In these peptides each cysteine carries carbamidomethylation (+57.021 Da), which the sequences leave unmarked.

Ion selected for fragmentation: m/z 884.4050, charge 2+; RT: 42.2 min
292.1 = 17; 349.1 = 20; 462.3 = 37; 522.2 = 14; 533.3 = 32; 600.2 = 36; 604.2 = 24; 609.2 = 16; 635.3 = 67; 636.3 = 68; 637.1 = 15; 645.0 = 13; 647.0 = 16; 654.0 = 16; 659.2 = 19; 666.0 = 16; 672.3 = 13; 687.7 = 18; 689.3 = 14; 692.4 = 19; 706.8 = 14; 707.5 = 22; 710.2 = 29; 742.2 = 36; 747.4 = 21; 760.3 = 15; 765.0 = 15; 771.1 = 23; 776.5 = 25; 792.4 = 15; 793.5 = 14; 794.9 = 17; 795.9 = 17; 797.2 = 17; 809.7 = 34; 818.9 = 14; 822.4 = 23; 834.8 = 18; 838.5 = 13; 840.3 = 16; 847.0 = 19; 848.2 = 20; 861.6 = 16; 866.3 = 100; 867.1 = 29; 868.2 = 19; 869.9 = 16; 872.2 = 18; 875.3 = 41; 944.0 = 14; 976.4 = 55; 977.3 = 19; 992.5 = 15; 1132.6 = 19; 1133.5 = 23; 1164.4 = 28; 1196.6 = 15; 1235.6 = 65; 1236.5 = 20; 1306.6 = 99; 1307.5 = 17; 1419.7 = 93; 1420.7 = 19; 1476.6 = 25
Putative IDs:
#1 APCSRSTSESTAALGCL (secure)
Calculated monoisotopic mass: 1766.7927 Da | Bond coverage: 10 of 16 | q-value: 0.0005 | Order not shown by the fragments: A1-R5, S8-E9, S10-T11
Fragment ions: 1306.6 (b13), 1419.7 (b14), 1235.6 (b12), 976.4 (b9), 875.3 (prec-H2O(2+)), 462.3 (y4), 533.3 (y5), 1164.4 (b11), 1476.6 (b15), 604.2 (y6), 1236.5 (b12 13C), 349.1 (y3), 977.3 (b9 13C), 1420.7 (b14 13C), 659.2 (b6), 292.1 (y2), 1307.5 (b13 13C), 654.0 (b13(2+)), 1196.6 (y12), 760.3 (b7), 792.4 (y8), 818.9 (b16(2+))

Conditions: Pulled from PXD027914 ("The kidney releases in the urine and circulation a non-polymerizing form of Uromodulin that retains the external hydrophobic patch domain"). The sample is from Homo sapiens. Recorded for this sample: method: Orbitrap Fusion Lumos, chymotrypsin digest, CID. The protease used was chymotrypsin. The method of fragmentation was CID. Fragment masses are of low resolution, good to about 0.5 m/z.